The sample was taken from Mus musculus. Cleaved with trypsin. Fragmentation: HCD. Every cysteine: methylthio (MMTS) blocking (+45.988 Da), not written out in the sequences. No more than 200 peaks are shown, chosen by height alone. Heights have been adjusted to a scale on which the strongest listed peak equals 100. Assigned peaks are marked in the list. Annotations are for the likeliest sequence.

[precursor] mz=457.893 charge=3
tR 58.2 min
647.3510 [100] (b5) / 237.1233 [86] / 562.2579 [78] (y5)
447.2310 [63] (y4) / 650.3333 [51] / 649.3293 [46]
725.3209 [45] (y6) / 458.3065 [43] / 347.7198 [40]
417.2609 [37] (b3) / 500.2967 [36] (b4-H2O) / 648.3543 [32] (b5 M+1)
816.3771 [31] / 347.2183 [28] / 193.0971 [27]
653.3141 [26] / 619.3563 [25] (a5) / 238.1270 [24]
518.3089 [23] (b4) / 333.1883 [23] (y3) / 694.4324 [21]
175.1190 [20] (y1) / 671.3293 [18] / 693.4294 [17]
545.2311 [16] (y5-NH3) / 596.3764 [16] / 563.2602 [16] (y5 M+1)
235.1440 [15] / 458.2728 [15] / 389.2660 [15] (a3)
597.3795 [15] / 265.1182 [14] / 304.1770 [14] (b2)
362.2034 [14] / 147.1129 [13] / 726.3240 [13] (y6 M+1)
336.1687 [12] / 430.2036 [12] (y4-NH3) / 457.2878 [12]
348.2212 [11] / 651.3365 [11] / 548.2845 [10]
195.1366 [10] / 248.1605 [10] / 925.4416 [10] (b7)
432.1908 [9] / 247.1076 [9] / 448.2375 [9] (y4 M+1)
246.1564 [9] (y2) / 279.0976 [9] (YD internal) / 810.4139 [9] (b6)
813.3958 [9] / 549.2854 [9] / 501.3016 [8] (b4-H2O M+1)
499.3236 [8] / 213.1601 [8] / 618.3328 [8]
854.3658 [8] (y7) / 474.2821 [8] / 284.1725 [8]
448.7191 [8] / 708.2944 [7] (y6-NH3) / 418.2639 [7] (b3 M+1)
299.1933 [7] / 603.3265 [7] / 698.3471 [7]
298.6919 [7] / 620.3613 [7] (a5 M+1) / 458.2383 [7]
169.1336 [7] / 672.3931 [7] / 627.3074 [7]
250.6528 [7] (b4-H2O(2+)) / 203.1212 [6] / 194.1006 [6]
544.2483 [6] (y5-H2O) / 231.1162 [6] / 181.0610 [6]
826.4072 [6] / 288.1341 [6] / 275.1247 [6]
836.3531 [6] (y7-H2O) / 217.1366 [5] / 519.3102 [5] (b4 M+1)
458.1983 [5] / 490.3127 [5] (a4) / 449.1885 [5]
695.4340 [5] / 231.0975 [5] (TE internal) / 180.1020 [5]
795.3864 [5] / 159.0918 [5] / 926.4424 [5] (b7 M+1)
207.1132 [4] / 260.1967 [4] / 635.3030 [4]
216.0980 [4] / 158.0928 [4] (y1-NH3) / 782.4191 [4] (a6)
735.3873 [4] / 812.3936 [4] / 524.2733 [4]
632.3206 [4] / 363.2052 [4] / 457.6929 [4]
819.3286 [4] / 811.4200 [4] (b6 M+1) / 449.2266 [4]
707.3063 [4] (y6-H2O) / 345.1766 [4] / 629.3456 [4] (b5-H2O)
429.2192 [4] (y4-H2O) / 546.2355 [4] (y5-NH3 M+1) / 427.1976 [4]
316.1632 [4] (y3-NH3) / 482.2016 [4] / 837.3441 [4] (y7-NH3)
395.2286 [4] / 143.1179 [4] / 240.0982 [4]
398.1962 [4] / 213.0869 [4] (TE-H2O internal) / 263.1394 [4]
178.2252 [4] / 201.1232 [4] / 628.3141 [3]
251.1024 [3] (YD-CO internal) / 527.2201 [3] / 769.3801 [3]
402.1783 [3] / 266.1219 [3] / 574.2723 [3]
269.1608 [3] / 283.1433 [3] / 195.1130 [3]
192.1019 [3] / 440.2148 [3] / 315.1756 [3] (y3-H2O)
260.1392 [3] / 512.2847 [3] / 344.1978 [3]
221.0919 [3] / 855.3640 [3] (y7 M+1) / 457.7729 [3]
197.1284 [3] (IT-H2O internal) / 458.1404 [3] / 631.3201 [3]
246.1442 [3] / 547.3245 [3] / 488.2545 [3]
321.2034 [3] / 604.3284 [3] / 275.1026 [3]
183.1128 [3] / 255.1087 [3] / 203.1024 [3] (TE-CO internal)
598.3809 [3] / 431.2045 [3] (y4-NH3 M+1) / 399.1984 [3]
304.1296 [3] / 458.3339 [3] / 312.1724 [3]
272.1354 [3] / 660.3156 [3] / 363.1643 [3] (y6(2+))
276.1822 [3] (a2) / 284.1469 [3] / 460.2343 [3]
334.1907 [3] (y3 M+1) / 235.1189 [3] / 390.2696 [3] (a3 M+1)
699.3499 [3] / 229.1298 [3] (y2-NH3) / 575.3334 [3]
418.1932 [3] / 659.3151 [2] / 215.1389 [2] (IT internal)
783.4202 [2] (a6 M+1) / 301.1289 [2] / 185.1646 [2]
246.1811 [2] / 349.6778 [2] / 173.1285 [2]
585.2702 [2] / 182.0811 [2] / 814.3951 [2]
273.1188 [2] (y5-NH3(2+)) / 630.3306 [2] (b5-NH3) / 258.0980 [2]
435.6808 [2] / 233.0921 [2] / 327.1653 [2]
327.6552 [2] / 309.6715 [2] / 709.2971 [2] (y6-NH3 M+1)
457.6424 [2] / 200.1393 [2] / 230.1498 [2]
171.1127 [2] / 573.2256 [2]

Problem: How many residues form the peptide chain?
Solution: 11 residues.

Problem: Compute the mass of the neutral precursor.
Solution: Computed: 1370.657 Da. Method: (m/z − 1.00728) × 3.

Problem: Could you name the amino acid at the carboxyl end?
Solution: Arginine (R)

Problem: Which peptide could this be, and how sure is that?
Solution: RFITEYDNSAR
Est. probability: 0.99

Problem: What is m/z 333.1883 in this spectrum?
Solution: m/z 333.1883 corresponds to y3, i.e. the last 3 residues (SAR), charge 1+.

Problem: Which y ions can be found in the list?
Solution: y1, y2, y3, y4, y5, y6 and y7.

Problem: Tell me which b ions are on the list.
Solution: b2, b3, b4, b5, b6 and b7.